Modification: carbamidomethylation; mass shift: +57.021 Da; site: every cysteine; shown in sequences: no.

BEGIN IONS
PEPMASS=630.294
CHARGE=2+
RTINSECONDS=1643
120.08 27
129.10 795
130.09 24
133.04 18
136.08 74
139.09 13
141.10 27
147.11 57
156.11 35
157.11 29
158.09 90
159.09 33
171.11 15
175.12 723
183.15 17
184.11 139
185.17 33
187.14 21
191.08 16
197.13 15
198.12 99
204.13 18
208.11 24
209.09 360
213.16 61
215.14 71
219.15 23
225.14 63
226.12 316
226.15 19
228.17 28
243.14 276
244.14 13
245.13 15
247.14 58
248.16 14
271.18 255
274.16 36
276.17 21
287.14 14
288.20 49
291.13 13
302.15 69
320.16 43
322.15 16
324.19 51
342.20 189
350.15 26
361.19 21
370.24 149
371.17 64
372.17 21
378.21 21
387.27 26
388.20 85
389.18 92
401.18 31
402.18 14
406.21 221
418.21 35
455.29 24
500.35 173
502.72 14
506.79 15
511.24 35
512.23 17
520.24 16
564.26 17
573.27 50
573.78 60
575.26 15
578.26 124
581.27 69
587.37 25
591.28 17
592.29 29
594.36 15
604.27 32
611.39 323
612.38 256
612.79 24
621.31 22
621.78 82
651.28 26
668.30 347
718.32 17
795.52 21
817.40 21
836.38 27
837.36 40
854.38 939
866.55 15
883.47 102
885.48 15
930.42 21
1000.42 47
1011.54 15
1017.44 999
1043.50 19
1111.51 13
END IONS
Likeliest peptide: NKYWSYNER, confident, 99%
Modified residues: none; Bonds covered: 7 of 8; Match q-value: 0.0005; Source protein: Matrix metallopeptidase 30 (mmp30, A0A8C4EDA1); Neutral mass: 1258.573 Da; Residues the ladder does not order: N7-E8
Assignments: 136.08 = immonium Y, 157.11 = y1-H2O, 158.09 = y1-NH3, 159.09 = immonium W, 175.12 = y1, 225.14 = b2-H2O, 226.12 = b2-NH3, 243.14 = b2, 287.14 = y2-NH3, 322.15 = internal YW-CO, 350.15 = internal YW, 378.21 = a3, 388.20 = b3-H2O, 389.18 = b3-NH3, 401.18 = y3-NH3, 406.21 = b3, 418.21 = y3, 573.27 = y8++, 573.78 = y8++ iso1, 575.26 = b4-NH3, 581.27 = y4, 592.29 = b4, 621.78 = precursor-NH3++, 651.28 = y5-NH3, 668.30 = y5, 854.38 = y6, 1000.42 = y7-NH3, 1017.44 = y7

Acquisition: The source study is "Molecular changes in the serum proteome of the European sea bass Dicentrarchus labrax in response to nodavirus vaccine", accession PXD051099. The sample was taken from Dicentrarchus labrax. Sample conditions: material: blood serum. The peptides result from digestion with trypsin. Acquisition instrument: Orbitrap Exploris 480.